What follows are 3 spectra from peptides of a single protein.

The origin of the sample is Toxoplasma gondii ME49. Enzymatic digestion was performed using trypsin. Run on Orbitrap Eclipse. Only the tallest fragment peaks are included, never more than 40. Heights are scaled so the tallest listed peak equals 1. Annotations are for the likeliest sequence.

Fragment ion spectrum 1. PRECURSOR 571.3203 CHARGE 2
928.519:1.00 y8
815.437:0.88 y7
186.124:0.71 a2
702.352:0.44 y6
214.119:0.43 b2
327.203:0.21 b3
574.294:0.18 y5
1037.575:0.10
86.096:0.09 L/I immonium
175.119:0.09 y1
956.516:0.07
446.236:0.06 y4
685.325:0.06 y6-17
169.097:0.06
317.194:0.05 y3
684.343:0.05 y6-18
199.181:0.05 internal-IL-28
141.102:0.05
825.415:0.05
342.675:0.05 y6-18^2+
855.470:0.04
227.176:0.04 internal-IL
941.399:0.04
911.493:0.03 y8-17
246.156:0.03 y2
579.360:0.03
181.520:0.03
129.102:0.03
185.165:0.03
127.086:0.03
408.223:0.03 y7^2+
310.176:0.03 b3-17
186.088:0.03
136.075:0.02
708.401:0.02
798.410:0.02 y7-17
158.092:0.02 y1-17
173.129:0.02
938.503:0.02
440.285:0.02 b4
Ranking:
#1 NVILQQEAAR | 0.99

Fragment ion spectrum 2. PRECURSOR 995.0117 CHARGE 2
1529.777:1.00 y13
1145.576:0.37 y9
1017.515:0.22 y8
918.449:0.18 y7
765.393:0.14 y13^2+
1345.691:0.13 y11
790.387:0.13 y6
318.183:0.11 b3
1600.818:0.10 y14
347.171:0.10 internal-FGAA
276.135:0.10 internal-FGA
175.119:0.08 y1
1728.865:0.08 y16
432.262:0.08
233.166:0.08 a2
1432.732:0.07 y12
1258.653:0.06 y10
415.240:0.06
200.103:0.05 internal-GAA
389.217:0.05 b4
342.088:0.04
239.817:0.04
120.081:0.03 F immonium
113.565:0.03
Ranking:
#1 LFGAAPSSIQVQNC[Carbamidomethyl]ELVR | 0.99

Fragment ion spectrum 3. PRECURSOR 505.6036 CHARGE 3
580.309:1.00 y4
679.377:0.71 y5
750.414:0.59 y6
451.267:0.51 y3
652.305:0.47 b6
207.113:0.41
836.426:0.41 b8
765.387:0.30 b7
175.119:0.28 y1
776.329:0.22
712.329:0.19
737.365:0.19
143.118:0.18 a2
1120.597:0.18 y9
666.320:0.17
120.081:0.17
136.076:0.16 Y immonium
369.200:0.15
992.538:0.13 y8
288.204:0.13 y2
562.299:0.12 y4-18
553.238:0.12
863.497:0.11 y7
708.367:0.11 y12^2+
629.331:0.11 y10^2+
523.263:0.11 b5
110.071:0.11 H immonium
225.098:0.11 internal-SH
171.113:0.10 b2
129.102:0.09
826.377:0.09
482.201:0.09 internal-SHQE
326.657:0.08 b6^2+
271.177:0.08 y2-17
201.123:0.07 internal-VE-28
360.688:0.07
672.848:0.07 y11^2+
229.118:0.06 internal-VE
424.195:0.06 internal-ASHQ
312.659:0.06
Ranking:
#1 VASHQELAVEYLR | 0.99

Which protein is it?
Transmembrane protein (TGME49_226690, S8G627).

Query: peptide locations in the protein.
NVILQQEAAR (179-188), VASHQELAVEYLR (397-409), LFGAAPSSIQVQNCELVR (689-706).

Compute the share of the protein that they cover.
41 of 1011 residues (4%).